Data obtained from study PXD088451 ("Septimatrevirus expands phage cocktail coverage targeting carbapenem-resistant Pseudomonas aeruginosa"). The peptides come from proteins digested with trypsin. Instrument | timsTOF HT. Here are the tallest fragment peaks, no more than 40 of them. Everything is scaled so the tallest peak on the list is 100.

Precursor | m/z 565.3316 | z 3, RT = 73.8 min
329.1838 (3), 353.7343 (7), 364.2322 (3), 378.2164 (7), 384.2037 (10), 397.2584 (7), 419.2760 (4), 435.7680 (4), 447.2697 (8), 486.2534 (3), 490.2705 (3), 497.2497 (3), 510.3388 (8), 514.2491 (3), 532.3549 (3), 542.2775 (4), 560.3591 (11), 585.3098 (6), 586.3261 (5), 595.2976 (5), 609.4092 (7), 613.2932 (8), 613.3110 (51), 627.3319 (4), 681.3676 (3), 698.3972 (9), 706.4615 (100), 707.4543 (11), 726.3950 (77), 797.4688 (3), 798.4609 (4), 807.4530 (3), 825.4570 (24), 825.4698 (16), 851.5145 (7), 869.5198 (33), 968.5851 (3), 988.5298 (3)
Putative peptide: VHFTGALVYPVIHLK
Match probability: 99%
Precursor error: +0.8 ppm
Backbone bonds with an ion: 9 of 14
Order taken from the database: V1-F3, T4-G5, H13-K15
Annotated peaks: [(397.26, "y3+"), (510.34, "y4+"), (609.41, "y5+"), (706.46, "y6+"), (353.73, "y6++"), (869.52, "y7+"), (968.59, "y8+"), (384.20, "b3+"), (542.28, "b5+"), (613.31, "b6+"), (726.40, "b7+"), (825.46, "b8+"), (988.53, "b9+"), (595.30, "b6-H2O+"), (807.45, "b8-H2O+"), (698.40, "a7+"), (797.47, "a8+"), (364.23, "internal IHL"), (447.27, "internal PVIH"), (560.36, "internal PVIHL")]